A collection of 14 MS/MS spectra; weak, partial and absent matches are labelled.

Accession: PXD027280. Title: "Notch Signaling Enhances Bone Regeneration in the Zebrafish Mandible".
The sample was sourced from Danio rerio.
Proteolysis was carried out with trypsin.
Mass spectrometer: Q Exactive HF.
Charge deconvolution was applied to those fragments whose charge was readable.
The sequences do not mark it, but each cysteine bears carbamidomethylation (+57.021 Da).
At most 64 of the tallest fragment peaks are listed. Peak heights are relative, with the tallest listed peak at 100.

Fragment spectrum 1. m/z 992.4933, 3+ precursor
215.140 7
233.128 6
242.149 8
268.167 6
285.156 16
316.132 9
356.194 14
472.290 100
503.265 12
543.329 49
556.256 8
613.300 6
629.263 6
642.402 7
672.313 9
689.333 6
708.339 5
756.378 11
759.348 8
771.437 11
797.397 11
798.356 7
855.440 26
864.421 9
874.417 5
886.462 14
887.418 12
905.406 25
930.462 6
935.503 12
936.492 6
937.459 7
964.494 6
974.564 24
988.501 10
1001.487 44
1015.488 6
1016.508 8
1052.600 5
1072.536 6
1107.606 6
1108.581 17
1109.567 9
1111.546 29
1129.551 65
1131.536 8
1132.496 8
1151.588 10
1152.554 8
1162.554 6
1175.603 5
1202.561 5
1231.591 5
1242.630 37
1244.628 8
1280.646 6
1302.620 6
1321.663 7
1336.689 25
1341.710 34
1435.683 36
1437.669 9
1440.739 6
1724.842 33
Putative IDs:
1. AVNAFGESEPSITMTVVIQDDEVAPSLR, 0.99
Mass error: -0.4 ppm; Intensity explained: 54%; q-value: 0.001; Order not fixed by the main ion series: A1-N3, G6-E7, S8-E9, P10-I12, T13-V16, P25-R28
What each peak is: 472.290: y4 | 543.329: y5 | 642.402: y6 | 771.437: y7 | 886.462: y8 | 1001.487: y9 | 1129.551: y10 | 1242.630: y11 | 1341.710: y12 | 285.156: b3 | 356.194: b4 | 503.265: b5 | 689.333: b7 | 905.406: b9 | 1202.561: b12 | 1111.546: y10-H2O | 613.300: y11-NH3^2 | 935.503: y17-NH3^2 | 215.140: internal IT | 242.149: internal IQ | 268.167: internal VAP

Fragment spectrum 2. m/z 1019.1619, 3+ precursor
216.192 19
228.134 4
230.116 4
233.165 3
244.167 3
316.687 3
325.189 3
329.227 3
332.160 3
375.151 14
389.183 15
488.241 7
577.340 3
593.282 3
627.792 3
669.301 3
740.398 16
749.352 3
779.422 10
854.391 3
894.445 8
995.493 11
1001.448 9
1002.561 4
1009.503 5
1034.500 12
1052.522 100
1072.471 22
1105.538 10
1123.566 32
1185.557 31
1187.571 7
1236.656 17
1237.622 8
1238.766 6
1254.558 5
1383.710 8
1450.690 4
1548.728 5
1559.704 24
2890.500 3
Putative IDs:
1. DSTFHEGNLAISTADLFLAGTDTTSTTIR, 0.90
Mass error: -4.7 ppm; Intensity explained: 76%; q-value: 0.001; Order not fixed by the main ion series: D1-L9, S12-D15, S25-R29
What each peak is: 577.340: y5 | 779.422: y7 | 894.445: y8 | 995.493: y9 | 1052.522: y10 | 1123.566: y11 | 1236.656: y12 | 1383.710: y13 | 1001.448: b9 | 1072.471: b10 | 1185.557: b11 | 593.282: b11^2 | 1559.704: b15 | 1034.500: y10-H2O | 1105.538: y11-H2O | 740.398: y14-NH3^2 | 1254.558: b12-H2O | 627.792: b12-H2O^2 | 228.134: internal NL | 230.116: internal AGT | 375.151: internal STAD

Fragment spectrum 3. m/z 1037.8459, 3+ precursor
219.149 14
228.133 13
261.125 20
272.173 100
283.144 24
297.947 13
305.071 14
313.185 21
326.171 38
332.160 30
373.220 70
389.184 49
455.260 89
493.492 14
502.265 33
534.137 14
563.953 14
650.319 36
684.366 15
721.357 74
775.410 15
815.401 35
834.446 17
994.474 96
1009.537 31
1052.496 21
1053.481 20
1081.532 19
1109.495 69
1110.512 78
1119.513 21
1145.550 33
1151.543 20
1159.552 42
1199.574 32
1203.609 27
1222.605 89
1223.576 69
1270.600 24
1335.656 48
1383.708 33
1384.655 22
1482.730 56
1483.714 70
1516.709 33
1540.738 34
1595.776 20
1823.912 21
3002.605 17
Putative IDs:
1. LLTALNECTEWGQIFILDCLANYTPR, 0.90
Mass error: -1.5 ppm; Intensity explained: 40%; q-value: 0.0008; Order not fixed by the main ion series: L1-E10, W11-Q13, N22-Y23, P25-R26
What each peak is: 272.173: y2 | 373.220: y3 | 650.319: y5 | 721.357: y6 | 834.446: y7 | 994.474: y8 | 1109.495: y9 | 1222.605: y10 | 1335.656: y11 | 1482.730: y12 | 1145.550: b10 | 1516.709: b13

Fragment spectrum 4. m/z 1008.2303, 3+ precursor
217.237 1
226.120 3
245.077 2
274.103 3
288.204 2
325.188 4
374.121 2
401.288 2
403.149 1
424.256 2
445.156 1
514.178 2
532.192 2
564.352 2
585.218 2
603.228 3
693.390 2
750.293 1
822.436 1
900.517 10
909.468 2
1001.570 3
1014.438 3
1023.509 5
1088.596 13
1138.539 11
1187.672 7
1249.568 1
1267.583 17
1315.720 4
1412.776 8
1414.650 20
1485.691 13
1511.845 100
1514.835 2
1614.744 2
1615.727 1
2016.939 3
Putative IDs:
1. EGGTLGEVRLTLTALYIPARPLDPSRAR, 0.60
2. anything else, 0.40
What each peak is: 1511.845: b15

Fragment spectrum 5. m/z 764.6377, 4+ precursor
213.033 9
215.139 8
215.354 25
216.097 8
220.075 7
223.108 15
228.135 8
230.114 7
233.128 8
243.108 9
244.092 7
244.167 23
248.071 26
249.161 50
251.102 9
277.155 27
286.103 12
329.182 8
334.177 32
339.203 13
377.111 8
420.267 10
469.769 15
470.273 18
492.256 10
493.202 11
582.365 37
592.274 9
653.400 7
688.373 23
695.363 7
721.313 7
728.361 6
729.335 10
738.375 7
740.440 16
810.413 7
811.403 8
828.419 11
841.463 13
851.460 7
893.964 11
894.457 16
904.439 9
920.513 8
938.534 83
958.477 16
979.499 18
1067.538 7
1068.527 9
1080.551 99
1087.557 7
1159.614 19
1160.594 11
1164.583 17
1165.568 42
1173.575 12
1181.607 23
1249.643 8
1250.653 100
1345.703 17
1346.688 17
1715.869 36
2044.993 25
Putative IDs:
1. SYNQVESNVNNALNTLLNEPTSAPLQPK, 0.90
Mass error: -1.3 ppm; Intensity explained: 30%; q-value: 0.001; Order not fixed by the main ion series: S1-Y2, N3-Q4, S7-L17, N18-E19, P24-Q26, P27-K28
What each peak is: 244.167: y2 | 582.365: y5 | 653.400: y6 | 740.440: y7 | 841.463: y8 | 938.534: y9 | 469.769: y9^2 | 1181.607: y11 | 251.102: b2 | 493.202: b4 | 592.274: b5 | 721.313: b6 | 920.513: y9-H2O | 1164.583: y11-NH3 | 1159.614: y22-NH3^2 | 223.108: a2 | 329.182: internal LNT | 339.203: internal PLQ | 470.273: y9^2 13C

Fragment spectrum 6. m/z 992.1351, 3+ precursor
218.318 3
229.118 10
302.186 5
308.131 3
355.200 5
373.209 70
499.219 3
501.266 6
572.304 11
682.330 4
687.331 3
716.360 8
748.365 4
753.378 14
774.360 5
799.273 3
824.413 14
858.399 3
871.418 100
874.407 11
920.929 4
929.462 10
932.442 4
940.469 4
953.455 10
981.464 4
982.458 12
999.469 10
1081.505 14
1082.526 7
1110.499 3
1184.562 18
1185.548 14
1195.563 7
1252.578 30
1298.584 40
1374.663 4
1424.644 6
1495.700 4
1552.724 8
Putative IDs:
1. VEPPKEETAAEQNGPVNGQQPSDAQPEK, 0.90
Mass error: -3.9 ppm; Intensity explained: 60%; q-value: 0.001; Order not fixed by the main ion series: V1-E2, P3-V16, G18-Q19, P26-K28
What each peak is: 373.209: y3 | 501.266: y4 | 572.304: y5 | 687.331: y6 | 774.360: y7 | 871.418: y8 | 999.469: y9 | 1184.562: y11 | 1298.584: y12 | 229.118: b2 | 355.200: y3-H2O | 981.464: y9-H2O | 982.458: y9-NH3 | 1110.499: y10-NH3

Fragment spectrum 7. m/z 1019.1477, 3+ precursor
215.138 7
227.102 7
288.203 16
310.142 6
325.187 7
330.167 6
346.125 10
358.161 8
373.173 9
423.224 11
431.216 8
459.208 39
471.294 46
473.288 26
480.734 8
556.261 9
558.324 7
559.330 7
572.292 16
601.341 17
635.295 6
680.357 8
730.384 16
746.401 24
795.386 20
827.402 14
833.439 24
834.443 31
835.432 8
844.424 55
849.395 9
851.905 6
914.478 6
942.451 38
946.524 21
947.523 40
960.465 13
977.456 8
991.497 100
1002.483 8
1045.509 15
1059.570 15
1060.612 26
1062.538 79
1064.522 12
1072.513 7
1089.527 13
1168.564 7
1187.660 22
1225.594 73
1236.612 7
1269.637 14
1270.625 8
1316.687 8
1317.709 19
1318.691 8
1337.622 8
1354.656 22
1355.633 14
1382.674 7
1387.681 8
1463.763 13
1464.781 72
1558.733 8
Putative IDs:
1. KDEPPLDFPETLDGFEYAFNEQGQLR, 0.99
Mass error: -1.1 ppm; Intensity explained: 52%; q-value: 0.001; Order not fixed by the main ion series: K1-E3, P4-L6, P9-E10, G14-F15, G23-Q24, L25-R26
What each peak is: 288.203: y2 | 473.288: y4 | 601.341: y5 | 730.384: y6 | 844.424: y7 | 991.497: y8 | 1062.538: y9 | 1225.594: y10 | 1354.656: y11 | 1558.733: y13 | 373.173: b3 | 680.357: b6 | 795.386: b7 | 942.451: b8 | 1168.564: b10 | 635.295: b11^2 | 1382.674: b12 | 827.402: y7-NH3 | 1045.509: y9-NH3 | 1337.622: y11-NH3 | 227.102: b2-NH3 | 215.138: internal TL | 330.167: internal TLD | 423.224: internal PPLD | 459.208: internal ETLD | 556.261: internal PETLD

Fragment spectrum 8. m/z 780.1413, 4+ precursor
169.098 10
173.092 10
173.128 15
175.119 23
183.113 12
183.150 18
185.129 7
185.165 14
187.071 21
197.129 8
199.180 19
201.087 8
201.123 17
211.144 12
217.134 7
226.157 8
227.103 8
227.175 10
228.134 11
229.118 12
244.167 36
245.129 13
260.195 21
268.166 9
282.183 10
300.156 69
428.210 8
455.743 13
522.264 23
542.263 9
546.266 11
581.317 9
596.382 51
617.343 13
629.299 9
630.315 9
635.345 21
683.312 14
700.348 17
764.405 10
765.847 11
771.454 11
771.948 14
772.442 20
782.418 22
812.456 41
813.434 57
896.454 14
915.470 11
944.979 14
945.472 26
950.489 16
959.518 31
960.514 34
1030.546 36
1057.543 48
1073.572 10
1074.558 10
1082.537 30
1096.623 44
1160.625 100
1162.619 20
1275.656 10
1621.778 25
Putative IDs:
1. EAALHIFWNFPGIFGNQQQHYMEVIK, 0.90
Mass error: +1.0 ppm; Intensity explained: 22%; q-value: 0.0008; Order not fixed by the main ion series: E1-A2, A3-H5, W8-N9, G12-I13, F14-V24, I25-K26
What each peak is: 260.195: y2 | 1621.778: y13 | 896.454: y15^2 | 944.979: y16^2 | 630.315: y16^3 | 201.087: b2 | 522.264: b5 | 635.345: b6 | 782.418: b7 | 1082.537: b9 | 700.348: y11-H2O^2 | 617.343: b6-H2O | 764.405: b7-H2O | 950.489: b8-H2O | 173.092: a2 | 945.472: y16^2 13C

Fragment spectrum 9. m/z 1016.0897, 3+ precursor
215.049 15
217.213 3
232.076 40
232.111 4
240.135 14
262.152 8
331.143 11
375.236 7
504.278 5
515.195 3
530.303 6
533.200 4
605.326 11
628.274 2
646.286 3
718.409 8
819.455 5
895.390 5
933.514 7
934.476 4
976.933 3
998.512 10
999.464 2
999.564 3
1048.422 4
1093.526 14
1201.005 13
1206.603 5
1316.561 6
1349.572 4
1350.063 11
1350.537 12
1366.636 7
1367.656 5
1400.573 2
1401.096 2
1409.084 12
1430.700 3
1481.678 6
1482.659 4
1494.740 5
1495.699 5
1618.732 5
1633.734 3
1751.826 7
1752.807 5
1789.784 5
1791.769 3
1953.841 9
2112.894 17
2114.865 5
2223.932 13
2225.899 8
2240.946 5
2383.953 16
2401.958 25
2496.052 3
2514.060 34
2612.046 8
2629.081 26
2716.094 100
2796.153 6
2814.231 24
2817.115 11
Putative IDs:
1. ACVSDLCQCYGNHDCLCNTLTEISR, 0.99
Mass error: -1.1 ppm; Intensity explained: 65%; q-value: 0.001; Order not fixed by the main ion series: A1-C2, G11-N12, S24-R25
What each peak is: 262.152: y2 | 375.236: y3 | 504.278: y4 | 605.326: y5 | 718.409: y6 | 819.455: y7 | 933.514: y8 | 1093.526: y9 | 1206.603: y10 | 1366.636: y11 | 1481.678: y12 | 1618.732: y13 | 1789.784: y15 | 895.390: y15^2 | 976.933: y16^2 | 2112.894: y17 | 2240.946: y18 | 1201.005: y19^2 | 2514.060: y20 | 2629.081: y21 | 2716.094: y22 | 232.076: b2 | 331.143: b3 | 533.200: b5 | 646.286: b6 | 1048.422: y17-NH3^2 | 2223.932: y18-NH3 | 2383.953: y19-NH3 | 2496.052: y20-H2O | 2612.046: y21-NH3 | 1349.572: y22-H2O^2 | 1350.063: y22-NH3^2 | 515.195: b5-H2O | 628.274: b6-H2O

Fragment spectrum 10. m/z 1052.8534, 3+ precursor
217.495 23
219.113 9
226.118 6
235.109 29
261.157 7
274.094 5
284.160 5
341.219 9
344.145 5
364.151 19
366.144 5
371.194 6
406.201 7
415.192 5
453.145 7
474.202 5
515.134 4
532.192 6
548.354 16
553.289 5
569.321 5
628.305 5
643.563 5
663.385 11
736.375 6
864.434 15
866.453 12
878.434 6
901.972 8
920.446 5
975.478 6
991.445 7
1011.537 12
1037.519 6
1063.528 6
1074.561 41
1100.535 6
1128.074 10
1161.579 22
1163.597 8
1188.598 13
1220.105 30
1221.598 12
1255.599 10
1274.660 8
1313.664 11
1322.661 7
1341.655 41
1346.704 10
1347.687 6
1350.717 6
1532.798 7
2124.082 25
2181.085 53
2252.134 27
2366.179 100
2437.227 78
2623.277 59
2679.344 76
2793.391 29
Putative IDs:
1. AYELGWANACAFAGCRPTLVAVDDILFR, 0.90
Mass error: +2.0 ppm; Intensity explained: 46%; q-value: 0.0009; Order not fixed by the main ion series: A1-Y2, L4-G5, C10-F12, G14-D23, I25-R28
What each peak is: 548.354: y4 | 663.385: y5 | 866.453: y15^2 | 901.972: y16^2 | 2181.085: y19 | 2252.134: y20 | 2366.179: y21 | 2437.227: y22 | 2623.277: y23 | 2793.391: y25 | 235.109: b2 | 364.151: b3 | 219.113: internal AF | 261.157: internal LF | 344.145: internal DDI

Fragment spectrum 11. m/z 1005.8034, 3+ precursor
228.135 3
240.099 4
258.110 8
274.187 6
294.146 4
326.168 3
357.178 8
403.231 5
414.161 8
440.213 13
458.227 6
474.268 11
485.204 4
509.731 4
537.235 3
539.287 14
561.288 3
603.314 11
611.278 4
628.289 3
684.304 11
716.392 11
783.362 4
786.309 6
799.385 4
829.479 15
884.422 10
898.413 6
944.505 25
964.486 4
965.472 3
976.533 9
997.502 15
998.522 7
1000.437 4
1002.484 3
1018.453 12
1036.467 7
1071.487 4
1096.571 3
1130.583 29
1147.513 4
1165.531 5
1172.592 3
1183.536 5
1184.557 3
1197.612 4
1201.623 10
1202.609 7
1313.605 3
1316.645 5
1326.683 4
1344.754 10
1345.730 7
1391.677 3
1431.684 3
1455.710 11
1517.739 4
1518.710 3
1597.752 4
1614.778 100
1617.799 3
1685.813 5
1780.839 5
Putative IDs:
1. QEIEGAGSYTFFAPSNDAWDLLEAEVR, 0.99
Mass error: -1.7 ppm; Intensity explained: 56%; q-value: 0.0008; Order not fixed by the main ion series: Q1-E2, I3-A6, G7-T10, S15-N16, V26-R27
What each peak is: 274.187: y2 | 403.231: y3 | 474.268: y4 | 603.314: y5 | 716.392: y6 | 829.479: y7 | 944.505: y8 | 1130.583: y9 | 1201.623: y10 | 1316.645: y11 | 1517.739: y13 | 1614.778: y14 | 1685.813: y15 | 258.110: b2 | 628.289: b6 | 1036.467: b10 | 1183.536: b11 | 1597.752: y14-NH3 | 799.385: y14-NH3^2 | 240.099: b2-H2O | 1018.453: b10-H2O | 1165.531: b11-H2O | 414.161: internal PSND

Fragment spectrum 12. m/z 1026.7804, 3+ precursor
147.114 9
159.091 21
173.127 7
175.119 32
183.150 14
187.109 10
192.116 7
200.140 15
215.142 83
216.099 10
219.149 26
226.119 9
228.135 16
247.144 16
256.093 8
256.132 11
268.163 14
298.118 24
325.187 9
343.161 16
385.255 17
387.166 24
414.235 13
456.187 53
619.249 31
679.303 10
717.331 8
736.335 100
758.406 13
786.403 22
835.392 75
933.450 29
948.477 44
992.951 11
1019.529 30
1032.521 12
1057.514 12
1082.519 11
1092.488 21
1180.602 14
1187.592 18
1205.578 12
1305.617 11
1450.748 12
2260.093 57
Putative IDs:
1. [Acetyl]-SWASYVENLM[Oxidation]SDGSCQDAAIVGCTAEAK, 0.90
Mass error: +4.6 ppm; Intensity explained: 51%; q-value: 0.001; Order not fixed by the main ion series: S1-A3, S4-V6, E7-L9, M10-Q16, D17-A18, V21-G22, C23-A27
What each peak is: 147.114: y1 | 679.303: y6 | 835.392: y8 | 948.477: y9 | 1019.529: y10 | 1205.578: y12 | 387.166: b3 | 736.335: b6 | 1092.488: b9 | 200.140: y2-H2O | 1187.592: y12-H2O | 298.118: b2-H2O | 456.187: b4-H2O | 619.249: b5-H2O | 228.135: internal NL | 343.161: internal VEN | 159.091: imm W

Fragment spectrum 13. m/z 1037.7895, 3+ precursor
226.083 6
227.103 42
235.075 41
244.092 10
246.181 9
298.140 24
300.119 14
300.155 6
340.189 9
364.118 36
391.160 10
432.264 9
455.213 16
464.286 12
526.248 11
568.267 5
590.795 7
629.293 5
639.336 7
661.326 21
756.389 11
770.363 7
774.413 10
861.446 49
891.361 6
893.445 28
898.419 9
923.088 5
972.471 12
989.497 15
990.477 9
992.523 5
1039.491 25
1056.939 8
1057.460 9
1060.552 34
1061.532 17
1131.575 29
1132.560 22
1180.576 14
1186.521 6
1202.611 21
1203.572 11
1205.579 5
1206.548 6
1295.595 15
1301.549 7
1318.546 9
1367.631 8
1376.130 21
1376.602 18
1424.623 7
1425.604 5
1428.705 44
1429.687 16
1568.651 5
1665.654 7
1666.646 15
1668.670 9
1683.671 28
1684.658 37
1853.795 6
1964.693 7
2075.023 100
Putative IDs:
1. ENFLCESHSVDYSDPEAAAQSINDWVK, 0.99
Mass error: -3.1 ppm; Intensity explained: 39%; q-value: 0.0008; Order not fixed by the main ion series: E1-N2, L4-D11, Y12-S13, P15-E16, N23-D24, V26-K27
What each peak is: 246.181: y2 | 432.264: y3 | 661.326: y5 | 774.413: y6 | 861.446: y7 | 989.497: y8 | 1060.552: y9 | 1131.575: y10 | 1202.611: y11 | 1428.705: y13 | 244.092: b2 | 391.160: b3 | 1318.546: b11 | 1568.651: b13 | 1683.671: b14 | 756.389: y6-H2O | 972.471: y8-NH3 | 226.083: b2-H2O | 1665.654: b14-H2O | 1666.646: b14-NH3 | 298.140: internal PEA | 300.119: internal SDP | 568.267: internal PEAAAQ

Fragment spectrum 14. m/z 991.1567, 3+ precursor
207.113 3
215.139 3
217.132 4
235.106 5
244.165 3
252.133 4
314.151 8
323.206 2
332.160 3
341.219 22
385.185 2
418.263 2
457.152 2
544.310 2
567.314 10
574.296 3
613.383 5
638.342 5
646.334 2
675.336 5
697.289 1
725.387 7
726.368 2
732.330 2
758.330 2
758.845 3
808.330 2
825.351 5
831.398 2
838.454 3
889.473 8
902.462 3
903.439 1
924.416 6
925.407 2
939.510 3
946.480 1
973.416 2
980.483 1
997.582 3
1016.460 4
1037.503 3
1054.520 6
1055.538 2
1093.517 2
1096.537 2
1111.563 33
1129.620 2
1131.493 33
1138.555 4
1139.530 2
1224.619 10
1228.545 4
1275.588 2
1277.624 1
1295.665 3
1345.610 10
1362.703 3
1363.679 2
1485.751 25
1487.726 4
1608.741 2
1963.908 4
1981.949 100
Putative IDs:
1. TIPPGPPQTPDEDPFSALGDTLSAPEPPK, 0.90
Mass error: -0.5 ppm; Intensity explained: 32%; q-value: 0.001; Order not fixed by the main ion series: T1-I2, P3-T9, P10-D13, P14-S16, A17-L18, G19-D20, P25-E26, P28-K29
What each peak is: 244.165: y2 | 341.219: y3 | 567.314: y5 | 638.342: y6 | 725.387: y7 | 838.454: y8 | 939.510: y9 | 1111.563: y11 | 1295.665: y13 | 215.139: b2 | 889.473: b9 | 1345.610: b13 | 323.206: y3-H2O | 1037.503: y10-NH3 | 252.133: internal PPG | 314.151: internal PFS-H2O | 332.160: internal PFS | 457.152: internal PDED | 574.296: internal PPGPPQ